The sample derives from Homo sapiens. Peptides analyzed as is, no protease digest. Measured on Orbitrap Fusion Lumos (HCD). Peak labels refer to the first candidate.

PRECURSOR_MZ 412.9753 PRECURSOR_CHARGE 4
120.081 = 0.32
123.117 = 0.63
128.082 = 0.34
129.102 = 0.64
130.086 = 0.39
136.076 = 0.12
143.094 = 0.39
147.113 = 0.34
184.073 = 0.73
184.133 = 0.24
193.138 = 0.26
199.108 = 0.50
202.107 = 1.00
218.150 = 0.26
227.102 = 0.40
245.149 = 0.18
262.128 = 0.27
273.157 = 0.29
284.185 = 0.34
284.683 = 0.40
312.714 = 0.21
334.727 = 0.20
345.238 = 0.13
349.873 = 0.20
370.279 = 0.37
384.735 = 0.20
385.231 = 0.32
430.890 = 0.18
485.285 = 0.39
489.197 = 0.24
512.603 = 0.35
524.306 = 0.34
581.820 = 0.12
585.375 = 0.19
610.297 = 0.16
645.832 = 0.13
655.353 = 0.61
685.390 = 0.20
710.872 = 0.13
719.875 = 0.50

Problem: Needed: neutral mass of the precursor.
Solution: Computed: 1647.872 Da. Method: (m/z − 1.00728) × 4.

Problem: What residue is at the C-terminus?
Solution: Lysine, written K.

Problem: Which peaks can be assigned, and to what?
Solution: {"147.11": "y1", "218.15": "y2", "524.31": "y9²⁺", "349.87": "y9³⁺", "581.82": "y10²⁺", "655.35": "y11²⁺", "719.88": "y12²⁺", "512.60": "y13³⁺", "129.10": "y1-H2O", "130.09": "y1-NH3", "710.87": "y12-H2O²⁺", "489.20": "int PEFD", "120.08": "F immonium"}

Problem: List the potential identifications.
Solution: LPEFDGKRFQNVAK (prob. 99%)

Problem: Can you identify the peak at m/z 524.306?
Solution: m/z 524.306 = y9²⁺; the last 9 residues (GKRFQNVAK), charge 2+.

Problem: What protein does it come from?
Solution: Putative endoplasmin-like protein (HSP90B2P, Q58FF3), residues 219 to 232 (other genes whose proteins hold it: 1).

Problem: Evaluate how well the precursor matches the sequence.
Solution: The m/z should be 412.9756 in theory, so the error is -0.7 ppm.

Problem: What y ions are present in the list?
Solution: y1, y2, y9, y10, y11, y12 and y13.